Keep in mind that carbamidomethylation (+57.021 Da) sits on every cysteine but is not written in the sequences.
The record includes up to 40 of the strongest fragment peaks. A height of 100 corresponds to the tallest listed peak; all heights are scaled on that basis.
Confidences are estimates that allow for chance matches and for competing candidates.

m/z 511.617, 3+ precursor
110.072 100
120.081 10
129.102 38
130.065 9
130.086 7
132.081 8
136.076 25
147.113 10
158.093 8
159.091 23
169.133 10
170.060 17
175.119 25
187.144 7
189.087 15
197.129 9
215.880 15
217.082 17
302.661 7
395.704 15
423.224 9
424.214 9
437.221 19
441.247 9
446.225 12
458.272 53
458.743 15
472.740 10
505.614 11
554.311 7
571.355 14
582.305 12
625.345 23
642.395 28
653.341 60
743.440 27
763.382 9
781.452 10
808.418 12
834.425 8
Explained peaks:
- 175.119: y1
- 458.272: y4
- 571.355: y5
- 642.395: y6
- 743.440: y7
- 582.305: b4
- 653.341: b5
- 395.704: b6²⁺
- 446.225: b7²⁺
- 158.093: y1-NH3
- 441.247: y4-NH3
- 120.081: b2-NH3²⁺
- 437.221: b7-H2O²⁺
- 472.740: b8-H2O²⁺
- 554.311: a4
- 625.345: a5
- 505.614: p-H2O³⁺
- 169.133: int PV-CO
- 197.129: int PV
- 110.072: H immonium
- 136.076: Y immonium
Shortlist:
1) RVYYAHTALPVSR - secure
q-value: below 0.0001
Protein match: Ubiquitin carboxyl-terminal hydrolase 7 (EmuJ_000875300, A0A068YCW6)
Position in protein: 1051-1063

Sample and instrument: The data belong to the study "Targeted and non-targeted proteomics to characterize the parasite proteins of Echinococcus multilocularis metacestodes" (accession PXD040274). Biological source: Echinococcus multilocularis. Experimental condition: material: metacestode vesicle tissue; method: nanoLC C18, Q Exactive, data-dependent label-free. The proteins were cleaved with trypsin. The method of fragmentation was HCD.